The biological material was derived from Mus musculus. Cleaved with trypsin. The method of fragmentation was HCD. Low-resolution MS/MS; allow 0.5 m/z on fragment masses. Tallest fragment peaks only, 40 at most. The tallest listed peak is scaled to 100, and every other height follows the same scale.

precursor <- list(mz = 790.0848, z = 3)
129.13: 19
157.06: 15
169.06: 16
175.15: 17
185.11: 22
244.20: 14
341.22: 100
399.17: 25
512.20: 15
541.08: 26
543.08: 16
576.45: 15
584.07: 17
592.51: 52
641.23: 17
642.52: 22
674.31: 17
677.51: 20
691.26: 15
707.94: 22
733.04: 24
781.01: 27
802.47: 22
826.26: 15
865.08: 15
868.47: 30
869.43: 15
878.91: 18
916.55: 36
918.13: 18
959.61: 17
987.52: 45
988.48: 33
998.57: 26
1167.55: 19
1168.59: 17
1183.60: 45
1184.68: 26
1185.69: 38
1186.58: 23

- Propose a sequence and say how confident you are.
  - SPVDLKDLDTTPVANGFASVPPK (0.99)

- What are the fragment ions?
  y2 at 244.20, y3 at 341.22, y8 at 802.47, y9 at 916.55, y10 at 987.52, y12 at 1183.60, y12^2 at 592.51, y17^2 at 865.08, b2 at 185.11, b4 at 399.17, b5 at 512.20, b8 at 868.47, b10^2 at 543.08, b11 at 1185.69, b13^2 at 691.26, y1-H2O at 129.13, b11-H2O at 1167.55, a2 at 157.06, b8 isotope at 869.43, y10 isotope at 988.48, b11-H2O isotope at 1168.59, y12 isotope at 1184.68, b11 isotope at 1186.58

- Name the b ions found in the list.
  b2, b4, b5, b8, b10, b11 and b13.

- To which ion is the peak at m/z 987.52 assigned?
  What appears at m/z 987.52 is y10, namely the last 10 residues (ANGFASVPPK), charge 1+.

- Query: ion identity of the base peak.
  What appears at m/z 341.22 is y3, namely the last 3 residues (PPK), charge 1+.